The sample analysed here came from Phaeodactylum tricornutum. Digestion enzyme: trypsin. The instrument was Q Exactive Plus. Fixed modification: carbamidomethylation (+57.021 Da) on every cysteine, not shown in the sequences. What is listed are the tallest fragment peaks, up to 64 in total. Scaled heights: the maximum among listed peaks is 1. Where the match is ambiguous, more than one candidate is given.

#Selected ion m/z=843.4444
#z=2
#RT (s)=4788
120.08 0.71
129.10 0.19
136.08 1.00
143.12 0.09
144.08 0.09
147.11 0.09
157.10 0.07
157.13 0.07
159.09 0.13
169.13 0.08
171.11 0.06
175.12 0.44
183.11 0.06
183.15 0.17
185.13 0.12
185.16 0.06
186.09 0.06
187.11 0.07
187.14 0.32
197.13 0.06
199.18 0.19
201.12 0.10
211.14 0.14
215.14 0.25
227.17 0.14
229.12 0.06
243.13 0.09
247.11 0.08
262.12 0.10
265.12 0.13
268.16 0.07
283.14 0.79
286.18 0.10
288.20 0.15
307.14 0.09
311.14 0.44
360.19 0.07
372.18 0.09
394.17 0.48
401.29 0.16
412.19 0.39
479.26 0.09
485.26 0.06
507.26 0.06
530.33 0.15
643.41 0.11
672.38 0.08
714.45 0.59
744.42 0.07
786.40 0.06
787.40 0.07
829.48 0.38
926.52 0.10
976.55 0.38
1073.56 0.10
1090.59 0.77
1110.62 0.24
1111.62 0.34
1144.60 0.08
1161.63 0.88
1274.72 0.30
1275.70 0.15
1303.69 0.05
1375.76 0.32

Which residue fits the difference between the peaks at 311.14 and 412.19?
A residue mass of 101.05, that of threonine (T), matches the observed gap of 101.05.

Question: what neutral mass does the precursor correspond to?
Multiplying (m/z − 1.00728) by 2 gives a neutral mass of 1684.874 Da.

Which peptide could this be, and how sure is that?
* FYTLANFDAIELIR (prob. 0.90)

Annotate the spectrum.
* 120.08 = imm. F
* 136.08 = imm. Y
* 157.13 = int. LA-CO
* 175.12 = y1
* 185.13 = int. LA
* 186.09 = int. AN
* 187.14 = int. TL-CO
* 197.13 = int. TL-H2O
* 199.18 = int. LI-CO
* 215.14 = int. TL
* 227.17 = int. LI
* 243.13 = int. IE
* 247.11 = int. YT-H2O
* 262.12 = int. NF
* 265.12 = int. YT
* 268.16 = int. TLA-H2O
* 283.14 = a2
* 286.18 = int. TLA
* 288.20 = y2
* 311.14 = b2
* 394.17 = b3-H2O
* 401.29 = y3
* 412.19 = b3
* 507.26 = b4-H2O
* 530.33 = y4
* 643.41 = y5
* 714.45 = y6
* 829.48 = y7
* 976.55 = y8
* 1073.56 = y9-NH3
* 1090.59 = y9
* 1144.60 = y10-NH3
* 1161.63 = y10
* 1274.72 = y11
* 1375.76 = y12

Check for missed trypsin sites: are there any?
None present.